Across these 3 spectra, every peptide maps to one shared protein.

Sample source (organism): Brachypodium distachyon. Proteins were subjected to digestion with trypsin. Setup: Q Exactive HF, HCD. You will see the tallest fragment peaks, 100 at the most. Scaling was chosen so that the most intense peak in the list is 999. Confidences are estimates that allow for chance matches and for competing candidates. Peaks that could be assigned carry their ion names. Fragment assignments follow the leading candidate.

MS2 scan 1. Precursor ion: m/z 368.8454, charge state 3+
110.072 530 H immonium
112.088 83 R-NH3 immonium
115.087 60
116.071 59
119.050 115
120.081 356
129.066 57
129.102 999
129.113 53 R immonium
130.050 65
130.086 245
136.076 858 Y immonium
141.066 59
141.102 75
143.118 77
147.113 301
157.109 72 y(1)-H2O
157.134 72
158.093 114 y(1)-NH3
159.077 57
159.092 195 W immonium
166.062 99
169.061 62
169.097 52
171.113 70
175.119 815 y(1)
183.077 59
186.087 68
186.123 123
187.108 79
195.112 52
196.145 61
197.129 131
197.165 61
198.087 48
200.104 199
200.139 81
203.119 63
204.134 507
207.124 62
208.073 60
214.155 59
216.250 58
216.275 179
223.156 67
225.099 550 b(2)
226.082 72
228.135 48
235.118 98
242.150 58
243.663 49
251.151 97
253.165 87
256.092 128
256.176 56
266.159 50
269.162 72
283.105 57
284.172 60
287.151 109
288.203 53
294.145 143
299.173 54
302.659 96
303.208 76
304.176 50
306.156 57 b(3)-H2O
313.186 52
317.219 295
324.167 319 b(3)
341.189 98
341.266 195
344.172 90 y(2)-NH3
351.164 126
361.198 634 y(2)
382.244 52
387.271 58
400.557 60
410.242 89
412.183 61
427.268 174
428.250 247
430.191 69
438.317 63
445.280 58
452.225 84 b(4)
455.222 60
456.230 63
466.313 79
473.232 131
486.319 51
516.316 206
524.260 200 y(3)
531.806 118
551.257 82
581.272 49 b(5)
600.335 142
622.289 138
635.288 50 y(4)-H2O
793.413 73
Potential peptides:
#1 SHVQEYWR (prob. 99%)

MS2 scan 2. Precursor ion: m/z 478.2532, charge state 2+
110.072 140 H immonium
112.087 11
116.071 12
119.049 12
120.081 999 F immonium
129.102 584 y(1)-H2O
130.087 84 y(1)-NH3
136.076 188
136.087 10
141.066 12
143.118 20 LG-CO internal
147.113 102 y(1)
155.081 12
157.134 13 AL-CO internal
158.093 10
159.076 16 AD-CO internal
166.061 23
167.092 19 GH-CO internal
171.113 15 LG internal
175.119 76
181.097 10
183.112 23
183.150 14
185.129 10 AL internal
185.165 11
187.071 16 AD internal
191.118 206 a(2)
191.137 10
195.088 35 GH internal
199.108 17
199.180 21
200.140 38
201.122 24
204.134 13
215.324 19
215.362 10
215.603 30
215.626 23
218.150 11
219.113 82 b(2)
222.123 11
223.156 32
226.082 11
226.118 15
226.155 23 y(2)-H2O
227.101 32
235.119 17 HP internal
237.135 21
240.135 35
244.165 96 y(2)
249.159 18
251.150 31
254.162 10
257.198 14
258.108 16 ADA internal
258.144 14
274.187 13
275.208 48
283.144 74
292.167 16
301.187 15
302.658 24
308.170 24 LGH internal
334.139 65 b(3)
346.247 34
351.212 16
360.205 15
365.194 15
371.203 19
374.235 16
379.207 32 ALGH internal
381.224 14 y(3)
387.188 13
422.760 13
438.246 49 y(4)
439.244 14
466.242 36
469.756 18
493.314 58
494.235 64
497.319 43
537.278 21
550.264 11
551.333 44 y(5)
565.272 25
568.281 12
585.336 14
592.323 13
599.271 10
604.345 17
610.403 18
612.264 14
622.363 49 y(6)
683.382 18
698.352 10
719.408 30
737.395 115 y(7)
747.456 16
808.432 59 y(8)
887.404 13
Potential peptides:
#1 FADALGHPK (prob. 99%)

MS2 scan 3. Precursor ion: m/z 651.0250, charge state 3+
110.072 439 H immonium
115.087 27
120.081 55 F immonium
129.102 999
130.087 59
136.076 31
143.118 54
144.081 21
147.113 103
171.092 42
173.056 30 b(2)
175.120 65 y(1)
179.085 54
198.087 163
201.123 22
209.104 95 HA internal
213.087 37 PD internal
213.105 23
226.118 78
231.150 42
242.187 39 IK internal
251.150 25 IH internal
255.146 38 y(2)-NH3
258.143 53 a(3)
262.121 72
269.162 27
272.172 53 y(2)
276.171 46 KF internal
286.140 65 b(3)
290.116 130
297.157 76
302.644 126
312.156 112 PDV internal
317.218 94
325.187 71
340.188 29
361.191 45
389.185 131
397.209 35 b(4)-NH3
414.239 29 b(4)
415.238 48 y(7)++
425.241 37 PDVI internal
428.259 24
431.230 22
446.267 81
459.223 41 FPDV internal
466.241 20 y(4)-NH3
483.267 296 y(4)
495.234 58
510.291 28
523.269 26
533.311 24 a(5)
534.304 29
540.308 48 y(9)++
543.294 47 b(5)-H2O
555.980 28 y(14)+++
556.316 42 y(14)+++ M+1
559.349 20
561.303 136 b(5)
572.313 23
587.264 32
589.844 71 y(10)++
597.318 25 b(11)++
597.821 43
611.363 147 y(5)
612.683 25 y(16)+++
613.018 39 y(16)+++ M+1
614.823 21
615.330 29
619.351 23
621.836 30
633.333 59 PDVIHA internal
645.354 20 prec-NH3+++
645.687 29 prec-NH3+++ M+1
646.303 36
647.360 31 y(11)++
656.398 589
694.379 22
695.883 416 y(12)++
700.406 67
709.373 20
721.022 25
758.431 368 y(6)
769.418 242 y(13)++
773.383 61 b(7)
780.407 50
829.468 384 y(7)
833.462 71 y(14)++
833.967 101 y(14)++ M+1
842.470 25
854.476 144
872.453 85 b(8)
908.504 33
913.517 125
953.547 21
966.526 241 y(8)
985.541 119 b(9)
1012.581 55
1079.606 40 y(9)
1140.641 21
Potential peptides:
#1 DGIKFPDVIHAFKPNPR (prob. 99%)

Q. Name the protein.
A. Catalase (LOC100846426, A0A0Q3F350).

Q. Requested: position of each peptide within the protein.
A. DGIKFPDVIHAFKPNPR (147-163), SHVQEYWR (164-171), FADALGHPK (454-462).

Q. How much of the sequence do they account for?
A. Residue count: 34 covered of 499 total (7%).